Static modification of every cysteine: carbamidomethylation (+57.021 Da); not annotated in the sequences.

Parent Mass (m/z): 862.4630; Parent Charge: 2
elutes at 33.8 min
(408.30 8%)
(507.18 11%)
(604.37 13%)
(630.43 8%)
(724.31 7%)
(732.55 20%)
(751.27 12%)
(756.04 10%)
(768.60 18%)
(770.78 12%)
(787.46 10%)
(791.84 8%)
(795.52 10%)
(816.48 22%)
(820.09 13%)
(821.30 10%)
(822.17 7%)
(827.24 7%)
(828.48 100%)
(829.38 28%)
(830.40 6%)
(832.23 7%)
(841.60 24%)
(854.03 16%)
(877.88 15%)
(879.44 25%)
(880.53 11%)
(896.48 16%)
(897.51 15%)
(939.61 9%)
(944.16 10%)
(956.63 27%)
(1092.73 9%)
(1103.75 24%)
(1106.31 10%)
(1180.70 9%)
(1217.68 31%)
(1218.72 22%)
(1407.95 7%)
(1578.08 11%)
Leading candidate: IFFVNFQPTGGAQGLK (99%)
Modifications: none
Residues the ladder does not order: I1-F2, P8-T9, G10-Q13, G14-L15
Annotated peaks:
630.43,y7
828.48,y9
956.63,y10
1103.75,y11
1217.68,y12
732.55,y14^2+
408.30,b3
507.18,b4
768.60,b6
896.48,b7
1407.95,b13
1578.08,b15
939.61,y10-17
604.37,b5-17
751.27,b6-17
879.44,b7-17
1180.70,a11
829.38,y9 M+1
880.53,b7-17 M+1
1218.72,y12 M+1

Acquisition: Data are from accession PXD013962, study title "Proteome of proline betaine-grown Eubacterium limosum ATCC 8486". The biological source of the sample is Eubacterium limosum. Conditions of this sample: strain: ATCC 8486; material: cells; medium: defined medium with 50 mM proline betaine; treatment: growth substrate proline betaine. The protease used was trypsin. Acquired on Orbitrap Fusion. Fragments were measured at unit resolution, so match them within 0.5 m/z.